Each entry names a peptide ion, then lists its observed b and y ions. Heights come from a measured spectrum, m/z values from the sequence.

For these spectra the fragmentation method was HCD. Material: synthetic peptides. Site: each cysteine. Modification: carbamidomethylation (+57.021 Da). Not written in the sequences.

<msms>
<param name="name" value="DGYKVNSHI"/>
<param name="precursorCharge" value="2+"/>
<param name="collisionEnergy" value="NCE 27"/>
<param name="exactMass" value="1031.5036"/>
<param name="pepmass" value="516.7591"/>
<mz>132.102 173.056 269.161 349.203 356.193 430.735 451.212 459.246 470.236 563.282 569.304 697.399 764.357 901.416</mz>
<I>61 74 337 268 110 270 999 588 302 159 622 430 449 199</I>
<label>"y1+" "b2+" "y2+" "y6++" "y3+" "y7++" "b8++" "y8++" "y4+" "b5+" "y5+" "y6+" "b7+" "b8+"</label>
</msms>

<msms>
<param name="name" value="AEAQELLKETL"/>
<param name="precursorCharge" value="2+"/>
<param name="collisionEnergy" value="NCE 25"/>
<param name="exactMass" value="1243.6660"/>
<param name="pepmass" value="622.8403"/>
<mz>132.102 201.087 233.150 272.124 358.731 362.192 400.183 487.282 490.287 506.769 522.800 529.225 557.293 587.322 603.371 642.309 716.455 755.393 845.498 883.488 973.556 1012.531 1044.594 1113.579 1173.636</mz>
<I>348 999 600 312 4 104 224 137 831 311 273 258 490 26 532 308 398 327 537 78 164 451 376 216 9</I>
<label>"y1+" "b2+" "y2+" "b3+" "y6++" "y3+" "b4+" "y8++" "y4+" "b9++" "y9++" "b5+" "b10++" "y10++" "y5+" "b6+" "y6+" "b7+" "y7+" "b8+" "y8+" "b9+" "y9+" "b10+" "y10+"</label>
</msms>

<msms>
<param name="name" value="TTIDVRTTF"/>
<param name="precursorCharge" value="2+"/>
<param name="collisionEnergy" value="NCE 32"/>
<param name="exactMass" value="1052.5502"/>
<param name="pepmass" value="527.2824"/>
<mz>166.086 203.103 267.134 426.235 431.214 444.743 524.283 623.351 686.383 738.378 787.431 851.462 888.479 952.510</mz>
<I>458 354 30 25 17 72 136 859 57 999 22 759 102 86</I>
<label>"y1+" "b2+" "y2+" "y7++" "b4+" "b8++" "y4+" "y5+" "b6+" "y6+" "b7+" "y7+" "b8+" "y8+"</label>
</msms>

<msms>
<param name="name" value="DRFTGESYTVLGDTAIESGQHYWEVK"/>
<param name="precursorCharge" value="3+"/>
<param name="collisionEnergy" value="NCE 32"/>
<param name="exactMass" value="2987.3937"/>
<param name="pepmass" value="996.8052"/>
<mz>147.113 246.181 375.224 523.756 529.233 561.303 567.272 578.767 631.794 635.309 688.336 706.315 723.854 724.366 771.857 774.378 793.348 861.425 956.411 1046.505 1057.458 1133.025 1133.537 1156.527 1214.556 1262.580 1269.611 1326.632 1372.117 1375.664 1441.659 1446.701 1547.749 1613.744 1662.776 1719.797</mz>
<I>431 321 129 78 203 261 263 182 102 209 176 193 135 351 175 118 323 272 217 238 446 128 544 999 98 625 400 125 168 390 300 176 101 252 99 268</I>
<label>"y1+" "y2+" "y3+" "y8++" "b9++" "y4+" "y9++" "b10++" "y10++" "b11++" "y11++" "b6+" "y12++" "y5+" "b14++" "y13++" "b7+" "y6+" "b8+" "y8+" "b9+" "b21++" "y9+" "b10+" "b22++" "y10+" "b11+" "b12+" "b24++" "y11+" "b13+" "y12+" "y13+" "b15+" "y14+" "y15+"</label>
</msms>

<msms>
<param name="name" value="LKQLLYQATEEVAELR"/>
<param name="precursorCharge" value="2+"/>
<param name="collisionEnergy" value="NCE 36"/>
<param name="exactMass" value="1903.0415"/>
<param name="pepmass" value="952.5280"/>
<mz>175.119 242.186 288.203 370.245 417.246 483.329 488.283 587.351 596.413 716.394 759.476 845.436 946.484 1017.521 1145.580 1308.643 1421.727 1534.811 1662.870</mz>
<I>244 310 369 515 46 267 111 177 112 171 48 110 319 558 505 999 423 221 45</I>
<label>"y1+" "b2+" "y2+" "b3+" "y3+" "b4+" "y4+" "y5+" "b5+" "y6+" "b6+" "y7+" "y8+" "y9+" "y10+" "y11+" "y12+" "y13+" "y14+"</label>
</msms>

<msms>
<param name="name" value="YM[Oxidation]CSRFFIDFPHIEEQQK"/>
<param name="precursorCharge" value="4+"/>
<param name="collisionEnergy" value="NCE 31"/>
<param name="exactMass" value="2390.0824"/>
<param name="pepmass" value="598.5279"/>
<mz>147.113 275.171 311.106 357.639 387.703 403.230 431.173 456.233 504.759 532.273 539.904 578.293 618.762 620.613 635.807 640.992 661.315 692.349 694.335 743.347 765.883 774.399 839.417 861.338 911.458 994.937 1008.511 1236.518 1383.586</mz>
<I>707 143 250 119 55 134 78 679 709 207 43 709 355 45 218 118 696 188 999 562 107 780 57 56 428 63 248 85 84</I>
<label>"y1+" "y2+" "b2+" "b5++" "y6++" "y3+" "b6++" "y7++" "y8++" "y4+" "b12+++" "y9++" "b9++" "b14+++" "y10++" "y15+++" "y5+" "y11++" "y16+++" "y17+++" "y12++" "y6+" "y13++" "b6+" "y7+" "b15++" "y8+" "b9+" "b10+"</label>
</msms>

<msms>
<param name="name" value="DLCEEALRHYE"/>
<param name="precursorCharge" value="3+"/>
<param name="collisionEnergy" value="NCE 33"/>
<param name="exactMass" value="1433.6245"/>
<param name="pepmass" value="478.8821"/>
<mz>148.060 229.118 311.124 359.188 389.149 394.706 448.183 459.227 523.749 603.764 660.306 717.368 788.405 917.448 1046.490</mz>
<I>193 148 298 20 16 95 119 148 248 999 17 191 304 340 75</I>
<label>"y1+" "b2+" "y2+" "y5++" "b3+" "y6++" "y3+" "y7++" "y8++" "y9++" "y10++" "y5+" "y6+" "y7+" "y8+"</label>
</msms>